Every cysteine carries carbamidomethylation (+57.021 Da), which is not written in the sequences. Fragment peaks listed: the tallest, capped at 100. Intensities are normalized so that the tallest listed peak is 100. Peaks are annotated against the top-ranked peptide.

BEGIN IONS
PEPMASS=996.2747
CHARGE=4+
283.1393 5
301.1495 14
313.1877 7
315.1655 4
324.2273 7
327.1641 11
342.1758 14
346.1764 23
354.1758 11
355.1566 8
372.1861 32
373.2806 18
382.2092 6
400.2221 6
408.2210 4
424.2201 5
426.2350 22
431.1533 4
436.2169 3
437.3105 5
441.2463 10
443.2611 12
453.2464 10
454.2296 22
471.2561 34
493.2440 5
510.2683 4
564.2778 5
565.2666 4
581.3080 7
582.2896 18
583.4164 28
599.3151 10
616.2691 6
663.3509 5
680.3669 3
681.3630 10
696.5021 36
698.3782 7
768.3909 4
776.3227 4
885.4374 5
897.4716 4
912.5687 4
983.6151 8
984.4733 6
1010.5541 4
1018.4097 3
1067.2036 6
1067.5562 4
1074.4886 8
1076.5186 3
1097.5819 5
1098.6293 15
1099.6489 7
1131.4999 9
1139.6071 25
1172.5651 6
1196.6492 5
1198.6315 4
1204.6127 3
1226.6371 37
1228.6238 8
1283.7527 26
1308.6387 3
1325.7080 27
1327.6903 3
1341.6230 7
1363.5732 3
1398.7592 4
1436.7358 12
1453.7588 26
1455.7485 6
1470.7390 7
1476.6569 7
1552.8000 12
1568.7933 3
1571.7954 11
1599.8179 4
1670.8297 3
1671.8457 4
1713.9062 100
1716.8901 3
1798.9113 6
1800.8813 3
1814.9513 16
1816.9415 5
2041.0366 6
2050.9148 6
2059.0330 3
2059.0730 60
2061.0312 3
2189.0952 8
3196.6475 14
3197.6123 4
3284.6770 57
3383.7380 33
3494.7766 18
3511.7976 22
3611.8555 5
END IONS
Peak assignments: y(3) +LIK at 373.2806, y(5) +PI at 583.4164, y(6) +L at 696.5021, y(8) +TD at 912.5687, y(9) +A at 983.6151, y(10) +D at 1098.6293, y(12) +GK at 1283.7527, y(13) +D at 1398.7592, y(15) +PW(diox) at 1713.9062, y(16) +T at 1814.9513, y(18) +PF at 2059.0730, y(28) at 3197.6123, y(29) +S at 3284.6770, y(30) +V at 3383.7380, y(31) +Q at 3511.7976, b(4) at 372.1861, b(5) +V at 471.2561, b(6) +Q at 599.3151, b(7) +V at 698.3782, y(14)-NH3 at 1599.8179, y(18)-H2O at 2041.0366, y(31)-NH3 at 3494.7766, b(4)-H2O at 354.1758, b(4)-NH3 at 355.1566, b(5)-H2O at 453.2464, b(5)-NH3 at 454.2296, b(6)-H2O at 581.3080, b(6)-NH3 at 582.2896, b(7)-H2O at 680.3669, b(7)-NH3 at 681.3630, b(8)-NH3 at 768.3909, b(14)-H2O at 1436.7358, a(5) at 443.2611, int SVN-H2O at 283.1393, int SVN at 301.1495, int VNV at 313.1877, int QVS at 315.1655, int LPI at 324.2273, int NVQ at 342.1758, int PFT at 346.1764, int PW(diox)D at 431.1533, int LPIL at 437.3105, int VNVQ at 441.2463, int PW(diox)DGK at 616.2691, int PFTPW(diox)D at 776.3227
Potential peptides:
- ASVNVQVSPTSDRLQVLEPFTPW(diox)DGKDATDLPILIK, probability 40%
- another sequence or form, probability 60%
Observed mass: 3981.070 Da

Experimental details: Source species: Verticillium dahliae JR2. The study examines how the transcription factor Vta3 of the tomato wilt fungus Verticillium dahliae controls virulence genes and the regulator Mtf1. For proteomics, GFP-Trap pull-downs from the wild type, a free-GFP strain and a Vta3-GFP strain tested whether Mtf1 co-purifies with Vta3. Digested with trypsin. Measured on Q Exactive HF. Peaks come from MaxQuant's processed lists, in which most multiply charged fragments are given as 1+.